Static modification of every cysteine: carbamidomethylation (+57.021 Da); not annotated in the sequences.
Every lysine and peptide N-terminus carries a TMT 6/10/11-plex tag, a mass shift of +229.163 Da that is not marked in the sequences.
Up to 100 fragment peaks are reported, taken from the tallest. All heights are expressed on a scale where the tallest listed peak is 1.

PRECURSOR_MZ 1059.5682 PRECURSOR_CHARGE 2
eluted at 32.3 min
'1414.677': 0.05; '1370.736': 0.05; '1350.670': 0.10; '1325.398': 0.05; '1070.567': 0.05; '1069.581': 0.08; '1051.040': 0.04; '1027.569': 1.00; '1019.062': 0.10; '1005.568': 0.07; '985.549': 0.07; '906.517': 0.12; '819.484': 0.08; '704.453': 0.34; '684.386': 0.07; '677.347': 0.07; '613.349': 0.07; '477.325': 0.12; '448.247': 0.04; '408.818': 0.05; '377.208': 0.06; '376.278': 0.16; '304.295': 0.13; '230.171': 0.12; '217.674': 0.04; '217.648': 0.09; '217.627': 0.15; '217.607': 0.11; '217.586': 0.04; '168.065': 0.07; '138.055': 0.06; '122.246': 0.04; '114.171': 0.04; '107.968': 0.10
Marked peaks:
m/z 376.28: y1
m/z 477.33: y2
m/z 704.45: y4
m/z 819.48: y5
m/z 906.52: y6
m/z 1069.58: y7
m/z 1370.74: y10
m/z 377.21: b1
m/z 448.25: b2
m/z 677.35: b4
m/z 1414.68: b11
m/z 613.35: b4-CH4SO
m/z 1027.57: prec-CH4SO++
m/z 1051.04: prec-NH3++
m/z 230.17: whole tag
Hits:
#1 M[+15.9949]ATQASTLYSN[+0.9840]NITK | 99%
PTMs: oxidation on M1 and deamidation on N11; Formula: C85[13C]8H154N20[15N]2O31S; Precursor error: +6.5 ppm; Intensity explained: 63%; Observed mass: 2117.122 Da

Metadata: Organism(s): Rattus norvegicus. Recorded for this sample: material: adenohypophysis; multiplexed conditions: negative control and GnRH (gonadorelin) treated. The enzyme used for digestion was trypsin. Instrument = Q Exactive HF; fragmentation = HCD.